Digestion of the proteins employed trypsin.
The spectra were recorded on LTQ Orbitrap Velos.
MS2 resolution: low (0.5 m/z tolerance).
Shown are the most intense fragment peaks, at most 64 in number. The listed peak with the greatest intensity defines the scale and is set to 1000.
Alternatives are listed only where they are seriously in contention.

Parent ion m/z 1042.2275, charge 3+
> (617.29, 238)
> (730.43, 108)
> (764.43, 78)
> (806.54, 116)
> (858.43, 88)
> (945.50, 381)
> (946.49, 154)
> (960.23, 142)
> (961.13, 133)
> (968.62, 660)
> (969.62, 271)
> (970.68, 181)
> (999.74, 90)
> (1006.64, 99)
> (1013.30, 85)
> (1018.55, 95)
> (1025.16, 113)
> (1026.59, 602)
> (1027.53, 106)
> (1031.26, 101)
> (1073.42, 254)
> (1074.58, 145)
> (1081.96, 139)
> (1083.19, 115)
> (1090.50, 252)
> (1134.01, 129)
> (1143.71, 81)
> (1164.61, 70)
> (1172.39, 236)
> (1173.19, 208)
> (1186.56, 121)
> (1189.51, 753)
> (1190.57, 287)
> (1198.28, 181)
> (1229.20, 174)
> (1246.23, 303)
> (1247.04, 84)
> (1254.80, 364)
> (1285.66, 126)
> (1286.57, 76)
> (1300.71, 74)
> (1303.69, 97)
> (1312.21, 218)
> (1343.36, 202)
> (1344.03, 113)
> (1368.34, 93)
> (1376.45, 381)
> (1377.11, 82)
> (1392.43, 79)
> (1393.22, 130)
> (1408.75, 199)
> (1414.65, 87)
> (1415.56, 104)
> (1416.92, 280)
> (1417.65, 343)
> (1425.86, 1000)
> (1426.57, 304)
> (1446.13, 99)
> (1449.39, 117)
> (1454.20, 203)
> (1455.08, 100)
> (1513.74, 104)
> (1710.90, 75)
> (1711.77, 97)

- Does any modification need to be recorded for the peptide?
  No modifications to list.

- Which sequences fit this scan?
  INLVDILGDHVPPEVVNNLQSQIDQVGKA, very high

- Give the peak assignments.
  617.29 [y6]; 730.43 [y7]; 858.43 [y8]; 945.50 [y9]; 1073.42 [y10]; 1186.56 [y11]; 1300.71 [y12]; 1414.65 [y13]; 1513.74 [y14]; 968.62 [y18++]; 1229.20 [y23++]; 1285.66 [y24++]; 1343.36 [y25++]; 1393.22 [y26++]; 1449.39 [y27++]; 1189.51 [b11]; 806.54 [b15++]; 1710.90 [b16]; 1026.59 [b19++]; 1134.01 [b21++]; 1198.28 [b22++]; 1254.80 [b23++]; 1312.21 [b24++]; 1376.45 [b25++]; 1425.86 [b26++]; 1454.20 [b27++]; 764.43 [b7-NH3]; 1416.92 [b26-H2O++]; 1090.50 [b10 or b20++]; 1172.39 [y22++ or b11-NH3]; 946.49 [y9 isotope]; 1074.58 [y10 isotope]; 1190.57 [b11 isotope]; 1711.77 [b16 isotope]

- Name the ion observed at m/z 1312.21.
  m/z 1312.21, ion b24++, the first 24 residues (INLVDILGDHVPPEVVNNLQSQID), charge 2+.